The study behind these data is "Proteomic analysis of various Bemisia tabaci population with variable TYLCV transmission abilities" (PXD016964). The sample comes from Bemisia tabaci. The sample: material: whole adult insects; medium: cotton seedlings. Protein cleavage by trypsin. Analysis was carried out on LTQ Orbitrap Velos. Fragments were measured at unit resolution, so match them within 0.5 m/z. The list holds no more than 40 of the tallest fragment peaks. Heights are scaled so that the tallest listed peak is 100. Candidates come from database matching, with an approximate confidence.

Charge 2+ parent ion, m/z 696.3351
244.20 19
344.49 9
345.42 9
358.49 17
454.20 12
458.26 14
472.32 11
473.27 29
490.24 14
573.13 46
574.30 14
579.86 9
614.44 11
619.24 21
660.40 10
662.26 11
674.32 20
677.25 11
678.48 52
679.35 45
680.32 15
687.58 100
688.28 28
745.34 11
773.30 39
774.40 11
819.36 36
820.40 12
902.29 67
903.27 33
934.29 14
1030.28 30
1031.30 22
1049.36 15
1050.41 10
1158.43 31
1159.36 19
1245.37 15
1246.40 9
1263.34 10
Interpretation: WRDDTVEQQSK
P(correct): 0.90
Alternatives: none close
Chemical formula: C58H90N18O22; Theoretical neutral mass: 1390.6477 Da; Precursor error: +5.7 ppm; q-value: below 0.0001; Protein: Hypoxia up-regulated protein 1 (BEMITA_LOCUS5271, A0A9P0A9G0); Residues: 819-829; Taxon: Bemisia tabaci; Residues whose order the peaks leave open: W1-R2
Peak labels: 458.26 -> b3 | 490.24 -> y4 | 573.13 -> b4 | 574.30 -> b4 M+1 | 579.86 -> b9^2 | 619.24 -> y5 | 674.32 -> b5 | 687.58 -> parent-H2O^2 | 688.28 -> parent-NH3^2 | 773.30 -> b6 | 774.40 -> b6 M+1 | 819.36 -> y7 | 820.40 -> y7 M+1 | 902.29 -> b7 | 903.27 -> b7 M+1 | 934.29 -> y8 | 1030.28 -> b8 | 1031.30 -> b8 M+1 | 1049.36 -> y9 | 1050.41 -> y9 M+1 | 1158.43 -> b9 | 1159.36 -> b9 M+1 | 1245.37 -> b10 | 1246.40 -> b10 M+1